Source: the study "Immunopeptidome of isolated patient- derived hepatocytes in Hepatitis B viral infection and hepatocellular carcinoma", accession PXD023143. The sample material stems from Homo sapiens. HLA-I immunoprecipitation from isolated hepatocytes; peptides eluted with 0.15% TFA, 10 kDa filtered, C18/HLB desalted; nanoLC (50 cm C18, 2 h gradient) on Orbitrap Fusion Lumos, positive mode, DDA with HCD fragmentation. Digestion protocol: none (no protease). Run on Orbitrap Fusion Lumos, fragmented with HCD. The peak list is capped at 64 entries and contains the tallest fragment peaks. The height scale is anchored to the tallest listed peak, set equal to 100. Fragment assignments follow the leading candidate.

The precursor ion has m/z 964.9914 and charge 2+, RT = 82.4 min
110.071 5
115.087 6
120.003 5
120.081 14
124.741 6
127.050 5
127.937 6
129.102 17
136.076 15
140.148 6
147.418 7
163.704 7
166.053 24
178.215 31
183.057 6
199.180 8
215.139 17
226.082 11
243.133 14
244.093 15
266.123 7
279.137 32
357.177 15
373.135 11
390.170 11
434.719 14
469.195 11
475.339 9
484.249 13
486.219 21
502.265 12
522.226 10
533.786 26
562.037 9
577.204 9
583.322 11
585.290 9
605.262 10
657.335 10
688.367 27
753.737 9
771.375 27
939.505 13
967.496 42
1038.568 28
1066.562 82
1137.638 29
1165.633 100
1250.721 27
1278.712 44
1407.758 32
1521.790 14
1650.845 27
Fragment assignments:
* 166.053 = y1
* 215.139 = y2-CH4SO
* 226.082 = internal EN-H2O
* 243.133 = internal LE
* 244.093 = internal EN
* 279.137 = y2
* 357.177 = internal LEN
* 373.135 = internal ENE
* 390.170 = y3-H2O
* 434.719 = b8++
* 484.249 = b9++
* 486.219 = internal LENE
* 522.226 = y4
* 533.786 = b10++
* 583.322 = b11++
* 657.335 = b6
* 771.375 = b7
* 939.505 = a9
* 967.496 = b9
* 1038.568 = a10
* 1066.562 = b10
* 1137.638 = a11
* 1165.633 = b11
* 1250.721 = a12
* 1278.712 = b12
* 1407.758 = b13
* 1521.790 = b14
* 1650.845 = b15
First choice: SAIRDNNPVVVLENELM[Oxidation]
Est. probability: 99%
Alternatives: none in contention
Modifications: oxidation on M17
Elemental formula: C81H137N23O29S
Calculated mass: 1927.9673 Da
Bond coverage: 11 of 16
From protein: Pyruvate dehydrogenase E1 component subunit beta, mitochondrial (PDHB, P11177)
Residues the ladder does not order: S1-N6